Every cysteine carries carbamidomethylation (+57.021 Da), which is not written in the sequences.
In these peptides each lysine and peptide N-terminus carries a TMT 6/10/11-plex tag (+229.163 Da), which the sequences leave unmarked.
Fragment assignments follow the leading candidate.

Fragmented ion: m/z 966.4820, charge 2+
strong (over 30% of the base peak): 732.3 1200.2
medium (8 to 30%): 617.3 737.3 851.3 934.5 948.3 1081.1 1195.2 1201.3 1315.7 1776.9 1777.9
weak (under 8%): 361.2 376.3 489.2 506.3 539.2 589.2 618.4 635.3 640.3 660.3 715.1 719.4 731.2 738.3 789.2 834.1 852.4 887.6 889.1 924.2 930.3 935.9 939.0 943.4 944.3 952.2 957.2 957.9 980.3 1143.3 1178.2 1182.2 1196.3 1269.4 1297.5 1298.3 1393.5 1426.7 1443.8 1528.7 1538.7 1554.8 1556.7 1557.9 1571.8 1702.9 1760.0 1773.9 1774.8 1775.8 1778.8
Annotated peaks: [(376.3, "y1 +K"), (539.2, "y2 +Y"), (640.3, "y3 +T"), (737.3, "y4 +P"), (851.3, "y5 +N"), (980.3, "y6 +E"), (1200.2, "y8 +GY"), (1315.7, "y9 +N(+0.98)"), (1443.8, "y10 +Q"), (1571.8, "y11 +Q"), (361.2, "b1 +M"), (489.2, "b2 +Q"), (617.3, "b3 +Q"), (732.3, "b4 +N(+0.98)"), (789.2, "b5 +G"), (952.2, "b6 +Y"), (1081.1, "b7 +E"), (1195.2, "b8 +N"), (1393.5, "b10 +PT"), (1556.7, "b11 +Y"), (719.4, "y4-H2O"), (1297.5, "y9-H2O"), (1426.7, "y10-NH3"), (715.1, "b4-NH3"), (934.5, "b6-H2O"), (1538.7, "b11-H2O"), (589.2, "a3"), (618.4, "b3 isotope"), (738.3, "y4 isotope"), (852.4, "y5 isotope"), (1196.3, "b8 isotope"), (1201.3, "y8 isotope"), (1298.3, "y9-H2O isotope"), (1557.9, "b11 isotope")]
Leading candidate: MQQN(+0.98)GYENPTYK (confidence 98%)
Precursor mass error: -0.3 ppm | Explained intensity: 77% | Bond coverage: 11 of 11 | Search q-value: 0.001 | Neutral mass: 1930.949 Da

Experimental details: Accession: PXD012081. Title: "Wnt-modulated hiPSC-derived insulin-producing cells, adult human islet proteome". The sample originates from Homo sapiens. Conditions of this sample: run type: fraction series; material: hiPSC-derived pancreatic endocrine cells and adult pancreatic islets (mixed in TMT pool); extract: basic pH reversed-phase peptide fraction. The sample was digested using trypsin. Spectra were recorded on Orbitrap Fusion using CID fragmentation. MS2 resolution: low (0.5 m/z tolerance).